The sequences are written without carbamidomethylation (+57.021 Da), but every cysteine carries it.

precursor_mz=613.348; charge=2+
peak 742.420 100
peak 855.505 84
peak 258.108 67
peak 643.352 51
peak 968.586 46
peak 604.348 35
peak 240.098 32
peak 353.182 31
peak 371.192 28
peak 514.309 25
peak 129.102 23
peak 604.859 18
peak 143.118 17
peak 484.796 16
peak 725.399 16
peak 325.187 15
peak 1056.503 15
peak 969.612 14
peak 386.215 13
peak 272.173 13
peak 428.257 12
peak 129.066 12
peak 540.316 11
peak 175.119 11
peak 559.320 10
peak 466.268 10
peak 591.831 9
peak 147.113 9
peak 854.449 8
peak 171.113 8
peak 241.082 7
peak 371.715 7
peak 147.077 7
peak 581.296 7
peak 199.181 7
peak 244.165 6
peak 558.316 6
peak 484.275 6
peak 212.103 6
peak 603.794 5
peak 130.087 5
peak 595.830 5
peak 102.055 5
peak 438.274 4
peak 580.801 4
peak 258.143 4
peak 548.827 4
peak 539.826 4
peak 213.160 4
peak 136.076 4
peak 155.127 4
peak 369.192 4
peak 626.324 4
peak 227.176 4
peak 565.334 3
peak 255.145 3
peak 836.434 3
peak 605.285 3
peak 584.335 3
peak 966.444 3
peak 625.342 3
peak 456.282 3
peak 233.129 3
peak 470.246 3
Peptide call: EQIIVEKNPR
Confidence in the match: 0.99
Alternative assignments: none found
Modified residues: none; Molecular formula: C53H92N16O17; Theoretical neutral mass: 1224.6826 Da; Explained intensity: 74%; Bond coverage: 9 of 9; Order not fixed by the main ion series: none
Labelled peaks: 102.055 = a1, 175.119 = y1, 199.181 = int II-CO, 212.103 = int NP, 213.160 = int IV, 227.176 = int II, 240.098 = b2-H2O, 241.082 = b2-NH3, 255.145 = y2-NH3, 258.108 = b2, 258.143 = int EK, 272.173 = y2, 353.182 = b3-H2O, 369.192 = y3-NH3, 371.192 = b3, 371.715 = y6^2, 386.215 = y3, 428.257 = y7^2, 456.282 = a4, 466.268 = b4-H2O, 484.275 = b4, 484.796 = y8^2, 514.309 = y4, 539.826 = y9-H2O^2, 540.316 = y9-NH3^2, 548.827 = y9^2, 565.334 = b5-H2O, 604.348 = parent-H2O^2, 625.342 = y5-H2O, 626.324 = y5-NH3, 643.352 = y5, 725.399 = y6-NH3, 742.420 = y6, 855.505 = y7, 968.586 = y8

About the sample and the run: The sample: run type: standard. Fragment ions were generated by HCD. Source: synthetic peptides.